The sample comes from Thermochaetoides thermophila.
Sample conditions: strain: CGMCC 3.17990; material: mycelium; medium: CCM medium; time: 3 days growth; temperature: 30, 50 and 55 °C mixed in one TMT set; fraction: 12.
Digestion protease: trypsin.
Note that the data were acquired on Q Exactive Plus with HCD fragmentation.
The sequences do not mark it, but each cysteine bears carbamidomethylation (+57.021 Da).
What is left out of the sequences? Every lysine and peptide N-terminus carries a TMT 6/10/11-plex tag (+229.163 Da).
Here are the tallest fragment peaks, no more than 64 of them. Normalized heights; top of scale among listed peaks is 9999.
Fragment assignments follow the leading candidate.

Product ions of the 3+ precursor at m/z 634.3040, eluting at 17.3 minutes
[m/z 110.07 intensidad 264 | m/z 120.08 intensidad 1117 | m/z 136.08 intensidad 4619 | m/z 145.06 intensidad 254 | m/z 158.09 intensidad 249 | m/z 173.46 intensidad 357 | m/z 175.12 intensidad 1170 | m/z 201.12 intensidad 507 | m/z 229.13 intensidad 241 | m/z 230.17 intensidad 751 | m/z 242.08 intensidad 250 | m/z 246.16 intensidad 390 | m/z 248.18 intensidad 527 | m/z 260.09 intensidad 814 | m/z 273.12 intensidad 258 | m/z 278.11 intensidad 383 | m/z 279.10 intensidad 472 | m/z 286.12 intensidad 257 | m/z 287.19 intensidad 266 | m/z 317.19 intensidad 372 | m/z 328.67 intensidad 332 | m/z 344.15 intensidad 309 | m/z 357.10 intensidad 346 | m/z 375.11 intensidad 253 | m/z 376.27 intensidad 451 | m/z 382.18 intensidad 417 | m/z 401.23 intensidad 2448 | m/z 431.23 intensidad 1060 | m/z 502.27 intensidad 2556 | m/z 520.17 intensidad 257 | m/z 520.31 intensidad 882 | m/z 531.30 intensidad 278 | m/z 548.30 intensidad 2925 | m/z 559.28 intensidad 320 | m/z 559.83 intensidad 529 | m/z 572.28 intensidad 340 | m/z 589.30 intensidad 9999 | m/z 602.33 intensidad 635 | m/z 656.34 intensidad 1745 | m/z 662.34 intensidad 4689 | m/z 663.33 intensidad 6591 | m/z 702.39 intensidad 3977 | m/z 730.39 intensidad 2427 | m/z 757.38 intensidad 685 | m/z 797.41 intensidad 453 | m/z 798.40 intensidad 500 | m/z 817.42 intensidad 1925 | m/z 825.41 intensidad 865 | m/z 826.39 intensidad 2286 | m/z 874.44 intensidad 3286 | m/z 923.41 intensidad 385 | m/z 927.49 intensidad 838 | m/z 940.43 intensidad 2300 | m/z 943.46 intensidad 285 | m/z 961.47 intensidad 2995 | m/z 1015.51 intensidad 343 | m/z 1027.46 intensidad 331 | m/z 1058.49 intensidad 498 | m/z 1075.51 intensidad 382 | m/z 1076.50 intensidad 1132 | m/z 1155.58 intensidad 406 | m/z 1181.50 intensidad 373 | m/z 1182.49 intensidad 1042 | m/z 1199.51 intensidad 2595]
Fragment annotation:
| m/z | ion |
|---|---|
| 120.08 | imm(F) |
| 136.08 | imm(Y) |
| 145.06 | internal SG |
| 158.09 | y1-NH3 |
| 175.12 | y1 |
| 201.12 | internal IS |
| 229.13 | y2-NH3 |
| 230.17 | whole tag |
| 242.08 | internal SGD-H2O |
| 246.16 | y2 |
| 260.09 | internal SGD |
| 273.12 | internal SAN |
| 278.11 | internal YN |
| 279.10 | internal N[Deamidated]Y |
| 287.19 | b1 |
| 317.19 | y3 |
| 344.15 | internal SANA |
| 401.23 | b2 |
| 431.23 | y4 |
| 502.27 | y5 |
| 520.31 | a3 |
| 548.30 | b3 |
| 572.28 | y6-NH3 |
| 589.30 | y6 |
| 663.33 | b4 |
| 702.39 | y7 |
| 798.40 | a5 |
| 817.42 | y8 |
| 826.39 | b5 |
| 874.44 | y9 |
| 923.41 | b6-NH3 |
| 940.43 | b6 |
| 943.46 | y10-H2O |
| 961.47 | y10 |
| 1027.46 | b7 |
| 1058.49 | y11-NH3 |
| 1075.51 | y11 |
| 1181.50 | b9-H2O |
| 1182.49 | b9-NH3 |
| 1199.51 | b9 |
Assignment: GNFN[Deamidated]YNSGDISANAAR - fair / GNFNYN[Deamidated]SGDISANAAR - speculative
Protein: Beta-xylanase (CTHT_0050050, G0SBF1); Residues: 77-92